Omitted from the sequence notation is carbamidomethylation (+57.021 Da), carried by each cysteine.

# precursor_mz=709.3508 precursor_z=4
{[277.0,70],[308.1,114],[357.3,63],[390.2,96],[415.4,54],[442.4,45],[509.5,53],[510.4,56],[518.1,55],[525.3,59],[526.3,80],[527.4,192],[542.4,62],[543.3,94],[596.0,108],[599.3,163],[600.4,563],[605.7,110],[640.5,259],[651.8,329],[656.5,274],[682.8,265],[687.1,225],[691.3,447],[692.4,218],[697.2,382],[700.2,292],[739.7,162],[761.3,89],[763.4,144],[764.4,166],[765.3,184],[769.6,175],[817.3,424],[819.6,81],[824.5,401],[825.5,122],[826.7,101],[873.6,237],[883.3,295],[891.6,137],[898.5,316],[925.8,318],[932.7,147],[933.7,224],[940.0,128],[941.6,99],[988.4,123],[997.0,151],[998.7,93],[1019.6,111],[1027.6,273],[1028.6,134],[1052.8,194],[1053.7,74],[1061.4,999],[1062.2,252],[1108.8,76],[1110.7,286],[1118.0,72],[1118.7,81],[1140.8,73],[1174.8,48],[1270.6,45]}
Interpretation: GLEYEEK(+8.01)R(+10.01)QEEELLNGGEIGQETR(+10.01) - 90%
Modifications: a heavy SILAC label on K7, a heavy SILAC label on R8 and a heavy SILAC label on R24 | Molecular formula: C99[13C]18H188N24[15N]10O46 | Theoretical neutral mass: 2833.3724 Da | Mass error: +0.6 ppm | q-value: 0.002 | Species: Staphylococcus aureus | Neutral mass: 2833.374 Da
Annotation:
{[277.0,70] "?",[308.1,114] "?",[357.3,63] "y6++",[390.2,96] "?",[415.4,54] "y3",[442.4,45] "?",[509.5,53] "?",[510.4,56] "?",[518.1,55] "?",[525.3,59] "y4-H2O",[526.3,80] "y4-NH3",[527.4,192] "?",[542.4,62] "?",[543.3,94] "y4",[596.0,108] "?",[599.3,163] "?",[600.4,563] "y5",[605.7,110] "?",[640.5,259] "?",[651.8,329] "?",[656.5,274] "?",[682.8,265] "?",[687.1,225] "?",[691.3,447] "?",[692.4,218] "?",[697.2,382] "?",[700.2,292] "?",[739.7,162] "?",[761.3,89] "?",[763.4,144] "?",[764.4,166] "?",[765.3,184] "?",[769.6,175] "?",[817.3,424] "?",[819.6,81] "?",[824.5,401] "?",[825.5,122] "?",[826.7,101] "?",[873.6,237] "?",[883.3,295] "?",[891.6,137] "?",[898.5,316] "?",[925.8,318] "?",[932.7,147] "?",[933.7,224] "?",[940.0,128] "b15++",[941.6,99] "?",[988.4,123] "?",[997.0,151] "b17++",[998.7,93] "?",[1019.6,111] "?",[1027.6,273] "?",[1028.6,134] "?",[1052.8,194] "?",[1053.7,74] "?",[1061.4,999] "b18++",[1062.2,252] "?",[1108.8,76] "?",[1110.7,286] "?",[1118.0,72] "b19++",[1118.7,81] "?",[1140.8,73] "?",[1174.8,48] "?",[1270.6,45] "?"}

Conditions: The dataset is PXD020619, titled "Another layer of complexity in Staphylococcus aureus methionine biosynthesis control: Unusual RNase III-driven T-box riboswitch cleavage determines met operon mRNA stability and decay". Organism(s): Staphylococcus aureus subsp. aureus str. Newman. Sample details: strain: Newman; material: cells; medium: chemically defined medium without methionine; treatment: methionine addition after methionine deprivation; dose: 10 mM methionine. The sample was digested using trypsin. MS2 resolution: low (0.5 m/z tolerance).